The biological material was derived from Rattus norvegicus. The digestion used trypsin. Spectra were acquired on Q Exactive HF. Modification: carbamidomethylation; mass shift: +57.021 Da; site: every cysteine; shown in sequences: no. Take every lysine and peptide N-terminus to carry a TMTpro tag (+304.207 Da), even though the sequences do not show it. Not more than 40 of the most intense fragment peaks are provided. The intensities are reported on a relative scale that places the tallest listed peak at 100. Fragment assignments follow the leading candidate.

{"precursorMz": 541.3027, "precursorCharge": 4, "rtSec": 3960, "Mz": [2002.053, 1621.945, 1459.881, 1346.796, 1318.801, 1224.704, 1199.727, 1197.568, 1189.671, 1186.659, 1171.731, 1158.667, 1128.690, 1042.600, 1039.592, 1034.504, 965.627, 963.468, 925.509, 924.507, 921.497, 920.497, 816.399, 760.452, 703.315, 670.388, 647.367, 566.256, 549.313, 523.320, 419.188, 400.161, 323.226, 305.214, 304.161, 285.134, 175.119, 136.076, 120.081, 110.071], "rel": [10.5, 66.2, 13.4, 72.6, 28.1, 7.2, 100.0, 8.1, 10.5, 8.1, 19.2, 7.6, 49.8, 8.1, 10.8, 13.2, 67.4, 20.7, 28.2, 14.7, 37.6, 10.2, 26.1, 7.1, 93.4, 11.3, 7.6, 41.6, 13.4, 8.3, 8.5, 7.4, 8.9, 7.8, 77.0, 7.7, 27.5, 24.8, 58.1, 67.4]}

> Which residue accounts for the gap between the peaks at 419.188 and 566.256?
Gap 147.068: phenylalanine (F), residue mass 147.068.

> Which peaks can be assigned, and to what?
175.119 [y1] | 304.161 [y2] | 419.188 [y3] | 566.256 [y4] | 703.315 [y5] | 816.399 [y6] | 963.468 [y7] | 1034.504 [y8] | 1197.568 [y9] | 965.627 [b3] | 1128.690 [b4] | 1199.727 [b5] | 1346.796 [b6] | 1459.881 [b7] | 1171.731 [a5] | 1318.801 [a6] | 285.134 [int HF] | 400.161 [int HFD] | 110.071 [H immonium] | 120.081 [F immonium] | 136.076 [Y immonium] | 305.214 [tag ion]

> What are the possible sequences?
LKDYAFIHFDER (0.99)

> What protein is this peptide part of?
Heterogeneous nuclear ribonucleoprotein Q (Syncrip, Q7TP47), residues 280 to 291; the same sequence is also encoded elsewhere (other genes: 1).